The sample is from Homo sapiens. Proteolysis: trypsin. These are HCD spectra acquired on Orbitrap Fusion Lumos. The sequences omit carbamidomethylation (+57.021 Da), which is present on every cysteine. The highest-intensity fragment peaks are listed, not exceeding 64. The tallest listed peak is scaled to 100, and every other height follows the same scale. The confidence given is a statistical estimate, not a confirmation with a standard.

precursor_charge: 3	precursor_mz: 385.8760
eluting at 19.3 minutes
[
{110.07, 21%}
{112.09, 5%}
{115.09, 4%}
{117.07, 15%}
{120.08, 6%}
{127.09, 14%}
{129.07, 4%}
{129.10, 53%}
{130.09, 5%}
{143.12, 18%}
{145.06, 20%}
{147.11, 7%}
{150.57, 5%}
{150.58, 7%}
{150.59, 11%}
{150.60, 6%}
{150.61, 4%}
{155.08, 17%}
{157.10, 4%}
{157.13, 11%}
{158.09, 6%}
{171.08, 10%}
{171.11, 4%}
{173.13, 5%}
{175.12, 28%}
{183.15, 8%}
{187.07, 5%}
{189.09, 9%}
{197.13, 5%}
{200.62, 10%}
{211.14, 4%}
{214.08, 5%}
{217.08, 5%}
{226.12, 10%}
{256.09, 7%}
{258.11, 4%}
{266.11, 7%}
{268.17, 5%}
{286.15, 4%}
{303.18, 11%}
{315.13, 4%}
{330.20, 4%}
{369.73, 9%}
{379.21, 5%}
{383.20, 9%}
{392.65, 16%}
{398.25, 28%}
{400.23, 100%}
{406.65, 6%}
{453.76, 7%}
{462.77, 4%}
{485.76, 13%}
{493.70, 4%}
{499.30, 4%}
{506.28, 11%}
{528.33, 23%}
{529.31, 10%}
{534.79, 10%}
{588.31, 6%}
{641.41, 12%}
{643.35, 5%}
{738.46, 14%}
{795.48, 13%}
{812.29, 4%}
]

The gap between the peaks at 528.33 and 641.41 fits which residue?
That is a gap of 113.08, so it matches leucine or isoleucine (L/I) (residue mass 113.08).

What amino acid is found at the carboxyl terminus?
Arginine (R)

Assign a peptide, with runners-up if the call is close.
SGSEGPLKPGAR
Estimated confidence: 99%

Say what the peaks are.
- y1, 175.12
- y3, 303.18
- y4, 400.23
- y4²⁺, 200.62
- y5, 528.33
- y6, 641.41
- y7, 738.46
- y7²⁺, 369.73
- y8, 795.48
- y8²⁺, 398.25
- y9²⁺, 462.77
- y10²⁺, 506.28
- y11²⁺, 534.79
- b2, 145.06
- y1-NH3, 158.09
- y3-NH3, 286.15
- y4-NH3, 383.20
- y9-H2O²⁺, 453.76
- b3-H2O, 214.08
- a2, 117.07
- int. GP-CO, 127.09
- int. GA, 129.07
- int. GP, 155.08
- int. PL-CO, 183.15
- int. EG, 187.07
- int. SE-CO, 189.09
- int. PL, 211.14
- int. SE, 217.08
- int. PGA, 226.12
- int. GPL, 268.17
- imm(R-NH3), 112.09

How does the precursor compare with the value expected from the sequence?
The error is +1.5 ppm, given a calculated m/z of 385.8754.

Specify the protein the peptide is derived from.
Collagen alpha-1(XVIII) chain (COL18A1, P39060), residues 1659 to 1670.

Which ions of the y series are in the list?
y1, y3, y4, y5, y6, y7, y8, y9, y10 and y11.

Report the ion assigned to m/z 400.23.
The peak at m/z 400.23 comes from y4, that is, the last 4 residues (PGAR), charge 1+.